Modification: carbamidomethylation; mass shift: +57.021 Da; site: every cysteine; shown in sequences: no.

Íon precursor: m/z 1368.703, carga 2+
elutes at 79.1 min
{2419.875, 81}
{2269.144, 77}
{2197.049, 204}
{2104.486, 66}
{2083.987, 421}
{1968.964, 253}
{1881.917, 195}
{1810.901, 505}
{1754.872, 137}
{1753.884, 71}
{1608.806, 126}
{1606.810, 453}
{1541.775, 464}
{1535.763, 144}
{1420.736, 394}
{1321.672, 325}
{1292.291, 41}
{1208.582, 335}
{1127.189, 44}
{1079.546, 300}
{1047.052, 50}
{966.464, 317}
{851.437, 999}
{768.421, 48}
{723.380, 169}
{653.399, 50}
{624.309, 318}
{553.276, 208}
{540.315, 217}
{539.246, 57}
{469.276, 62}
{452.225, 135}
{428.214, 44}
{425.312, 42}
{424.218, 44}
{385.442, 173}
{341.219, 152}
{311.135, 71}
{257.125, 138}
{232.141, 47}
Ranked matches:
1. VIQQALDSAGFADVLELDGAVATGYGR - 99%
Elemental formula: C120H190N32O41; Matched intensity: 82%; Bond coverage: 21 of 26; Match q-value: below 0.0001; Observed mass: 2735.391 Da; Order not fixed by the main ion series: V1-Q3, G19-A20, G24-Y25, G26-R27
Explained peaks: y2 232.141, internal QQ 257.125, b3 341.219, internal QALD 428.214, y4 452.225, b4 469.276, b5 540.315, y5 553.276, y6 624.309, b6 653.399, y7 723.380, b7 768.421, y9 851.437, y10 966.464, y11 1079.546, y12 1208.582, y13 1321.672, y14 1420.736, y15 1535.763, y16 1606.810, y17 1753.884, y18 1810.901, y19 1881.917, y20 1968.964, y21 2083.987, y22 2197.049

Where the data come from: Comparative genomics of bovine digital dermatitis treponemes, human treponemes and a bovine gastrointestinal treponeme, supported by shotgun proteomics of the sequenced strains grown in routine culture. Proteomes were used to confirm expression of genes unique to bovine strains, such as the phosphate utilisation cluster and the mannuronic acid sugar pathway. Digest: trypsin. Acquisition was done on Q Exactive.